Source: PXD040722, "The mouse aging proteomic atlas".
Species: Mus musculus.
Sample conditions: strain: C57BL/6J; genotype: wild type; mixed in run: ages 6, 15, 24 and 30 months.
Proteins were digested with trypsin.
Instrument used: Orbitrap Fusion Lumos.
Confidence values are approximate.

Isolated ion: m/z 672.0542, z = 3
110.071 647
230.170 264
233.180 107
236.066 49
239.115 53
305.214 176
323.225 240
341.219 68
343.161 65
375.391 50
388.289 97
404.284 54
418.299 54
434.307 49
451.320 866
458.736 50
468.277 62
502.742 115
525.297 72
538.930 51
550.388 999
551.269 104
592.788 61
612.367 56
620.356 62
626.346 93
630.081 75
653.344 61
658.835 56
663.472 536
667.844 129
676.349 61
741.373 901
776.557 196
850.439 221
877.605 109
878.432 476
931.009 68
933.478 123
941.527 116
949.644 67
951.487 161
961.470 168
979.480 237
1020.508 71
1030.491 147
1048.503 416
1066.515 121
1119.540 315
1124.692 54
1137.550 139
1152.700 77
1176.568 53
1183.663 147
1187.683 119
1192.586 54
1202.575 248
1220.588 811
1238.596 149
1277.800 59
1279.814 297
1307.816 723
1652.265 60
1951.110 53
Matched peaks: 451.320 [y1 +K[+304.2071]], 550.388 [y2 +V], 663.472 [y3 +I], 776.557 [y4 +L], 877.605 [y5 +T], 468.277 [b1 +[+304.2071]-Y], 525.297 [b2 +G], 626.346 [b3 +T], 741.373 [b4 +D], 878.432 [b5 +H], 979.480 [b6 +T], 1066.515 [b7 +S], 1137.550 [b8 +A], 1238.596 [b9 +T], 676.349 [b10(2+) +L], 961.470 [b6-H2O], 1048.503 [b7-H2O], 1119.540 [b8-H2O], 1220.588 [b9-H2O], 850.439 [a5], 951.487 [a6], 239.115 [internal-HT], 110.071 [imm H], 305.214 [intact tag]
Best candidate: [+304.2071]-YGTDHTSATLIVK[+304.2071]
Chance of being right: 0.99
Formula: C78[13C]14H150N18[15N]4O27
Theoretical neutral mass: 2013.1392 Da
Precursor error: +0.8 ppm
Share of listed intensity explained: 64%
Bonds covered: 12 of 12
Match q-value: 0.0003
From protein: Titin (Ttn, A2ASS6)
Position in protein: 1789-1801